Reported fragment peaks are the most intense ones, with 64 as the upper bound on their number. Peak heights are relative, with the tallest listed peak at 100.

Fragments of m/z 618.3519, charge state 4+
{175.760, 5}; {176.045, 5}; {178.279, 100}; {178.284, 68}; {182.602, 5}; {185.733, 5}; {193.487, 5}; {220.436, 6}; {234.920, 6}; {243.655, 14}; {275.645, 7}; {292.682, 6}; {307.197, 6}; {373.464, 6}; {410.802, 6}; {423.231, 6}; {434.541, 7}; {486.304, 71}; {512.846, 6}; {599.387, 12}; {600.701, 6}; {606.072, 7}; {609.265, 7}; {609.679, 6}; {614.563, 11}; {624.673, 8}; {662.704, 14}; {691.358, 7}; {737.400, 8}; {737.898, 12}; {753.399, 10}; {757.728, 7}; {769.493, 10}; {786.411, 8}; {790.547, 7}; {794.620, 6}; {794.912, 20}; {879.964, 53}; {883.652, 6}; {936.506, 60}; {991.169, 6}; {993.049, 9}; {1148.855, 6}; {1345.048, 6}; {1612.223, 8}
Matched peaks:
486.304,y4
243.655,y4++
599.387,y5 +I
769.493,y7 +GL
737.400,b12++
794.912,b13++ +D
879.964,b15++ +LG
936.506,b16++ +L
624.673,b16+++
993.049,b17++ +I
737.898,b12++ iso1
First choice: RIIYDLRPM[Oxidation]ALDDLGLIPTLR
ID confidence: 90%
Could also be: none close
Calculated monoisotopic mass: 2469.3778 Da | Mass error: +0.3 ppm | Matched intensity: 42% | Bonds covered: 6 of 20 | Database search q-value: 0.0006 | From protein: Signal transduction histidine-protein kinase/phosphatase DegS (degS, P13799) | Position in protein: 238-258 | Protein's organism: Bacillus subtilis

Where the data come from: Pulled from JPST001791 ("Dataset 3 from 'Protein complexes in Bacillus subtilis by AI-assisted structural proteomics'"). Material from Bacillus subtilis subsp. subtilis str. 168 was analysed. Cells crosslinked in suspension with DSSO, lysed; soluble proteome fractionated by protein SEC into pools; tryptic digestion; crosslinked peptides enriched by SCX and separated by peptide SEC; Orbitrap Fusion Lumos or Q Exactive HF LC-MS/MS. The sample: strain: 168; material: cells, soluble proteome; treatment: in-cell crosslinking with DSSO; extract: crosslinked peptides enriched by cation exchange and size exclusion chromatography. Digestion was done with trypsin. Mass spectrometer used: Orbitrap Fusion Lumos.